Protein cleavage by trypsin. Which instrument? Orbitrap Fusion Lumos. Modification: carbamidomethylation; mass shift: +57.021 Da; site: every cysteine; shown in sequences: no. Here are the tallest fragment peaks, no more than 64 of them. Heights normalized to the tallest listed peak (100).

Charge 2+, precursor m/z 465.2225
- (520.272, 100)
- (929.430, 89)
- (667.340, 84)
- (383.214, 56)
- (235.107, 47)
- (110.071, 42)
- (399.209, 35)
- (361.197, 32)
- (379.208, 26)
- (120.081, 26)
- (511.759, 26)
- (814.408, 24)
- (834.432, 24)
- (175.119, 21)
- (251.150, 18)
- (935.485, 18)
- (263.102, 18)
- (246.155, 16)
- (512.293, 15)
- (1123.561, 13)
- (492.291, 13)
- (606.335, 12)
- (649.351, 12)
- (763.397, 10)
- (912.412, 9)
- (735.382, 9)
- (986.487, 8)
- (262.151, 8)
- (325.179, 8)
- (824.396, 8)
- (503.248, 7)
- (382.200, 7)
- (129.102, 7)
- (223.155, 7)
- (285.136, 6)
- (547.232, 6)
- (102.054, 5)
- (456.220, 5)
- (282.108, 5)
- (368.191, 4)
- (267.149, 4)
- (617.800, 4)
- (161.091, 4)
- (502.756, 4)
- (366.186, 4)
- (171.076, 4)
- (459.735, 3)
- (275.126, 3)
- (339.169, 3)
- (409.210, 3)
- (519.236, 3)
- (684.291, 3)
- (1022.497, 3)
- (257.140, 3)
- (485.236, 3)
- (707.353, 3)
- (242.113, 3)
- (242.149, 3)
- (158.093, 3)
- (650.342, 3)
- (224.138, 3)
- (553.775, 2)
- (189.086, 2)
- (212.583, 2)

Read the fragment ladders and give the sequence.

Precursor: m/z 465.2225; charge: 2+; neutral mass: 928.430 Da.

y series (read from the C-terminus; start 19.018, water plus a proton):
y1 175.119: +156.101 = R
y2 246.155: +71.036 = A
y3 383.214: +137.059 = H
y4 520.272: +137.058 = H
y5 667.340: +147.068 = F
y6 814.408: +147.068 = F
Beyond the last y ion, up to the whole peptide (MH+): 115.03 = D

The b series is read from the N-terminus and starts from a proton (1.007):
b2 263.102: +262.095 = a mass that would fit D + F, or M + M
b4 547.232: +284.130 = a mass that would fit F + H
b5 684.291: +137.059 = H
From the end of the b ladder to the whole peptide (MH+, less water): 227.14 = a mass that would fit A + R, or L/I + N, or Q + V

With a calculated mass of 928.430 Da, DFFHHAR is the matched peptide.

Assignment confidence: firm
What each peak is:
* 175.12 = y1
* 246.16 = y2
* 383.21 = y3
* 520.27 = y4
* 667.34 = y5
* 814.41 = y6
* 263.10 = b2
* 547.23 = b4
* 684.29 = b5
* 158.09 = y1-NH3
* 366.19 = y3-NH3
* 503.25 = y4-NH3
* 235.11 = a2
* 519.24 = a4
* 456.22 = p-H2O++
* 929.43 = p
* 257.14 = internal-FH-CO
* 275.13 = internal-HH
* 285.14 = internal-FH
* 110.07 = Imm-H
* 120.08 = Imm-F